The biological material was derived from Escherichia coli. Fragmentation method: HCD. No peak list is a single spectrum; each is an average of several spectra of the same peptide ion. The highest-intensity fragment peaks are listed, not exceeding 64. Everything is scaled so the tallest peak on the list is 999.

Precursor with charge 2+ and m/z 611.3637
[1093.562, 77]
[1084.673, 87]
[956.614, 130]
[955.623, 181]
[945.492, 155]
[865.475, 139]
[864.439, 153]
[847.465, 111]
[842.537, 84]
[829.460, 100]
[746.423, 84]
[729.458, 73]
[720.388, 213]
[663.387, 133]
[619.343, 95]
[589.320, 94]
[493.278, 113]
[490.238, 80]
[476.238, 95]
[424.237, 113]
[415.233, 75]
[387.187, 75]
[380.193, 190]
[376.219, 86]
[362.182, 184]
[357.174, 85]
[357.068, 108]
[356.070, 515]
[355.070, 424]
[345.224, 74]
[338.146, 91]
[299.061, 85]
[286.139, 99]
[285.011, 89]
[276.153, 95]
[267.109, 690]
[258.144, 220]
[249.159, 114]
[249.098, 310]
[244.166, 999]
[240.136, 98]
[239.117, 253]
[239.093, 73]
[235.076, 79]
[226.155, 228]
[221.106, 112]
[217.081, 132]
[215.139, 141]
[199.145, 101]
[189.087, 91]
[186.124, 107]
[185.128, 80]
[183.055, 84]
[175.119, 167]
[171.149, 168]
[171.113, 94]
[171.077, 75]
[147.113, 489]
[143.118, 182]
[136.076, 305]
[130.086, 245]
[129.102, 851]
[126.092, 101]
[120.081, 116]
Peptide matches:
- HEIIK(ac)TTLPK (0.99)
Modified residues: acetylation on K5; Elemental formula: C56H96N14O16; Calculated monoisotopic mass: 1220.7129 Da; Matched intensity: 53%; Backbone bonds with an ion: 8 of 9; Protein: Large ribosomal subunit protein bL17 (rplQ, P0AG44); Location: 31-40; Species: Escherichia coli; Order not fixed by the main ion series: none
Peaks accounted for:
147.11 y1+
244.17 y2+
729.46 y6+
842.54 y7+
955.62 y8+
1084.67 y9+
267.11 b2+
380.19 b3+
493.28 b4+
663.39 b5+
865.48 b7+
129.10 y1-H2O+
130.09 y1-NH3+
226.16 y2-H2O+
249.10 b2-H2O+
362.18 b3-H2O+
746.42 b6-H2O+
847.47 b7-H2O+
424.24 b7-H2O++
239.12 a2+
126.09 imm. K(ac)-NH3
143.12 imm. K(ac)
956.61 y8+ 13C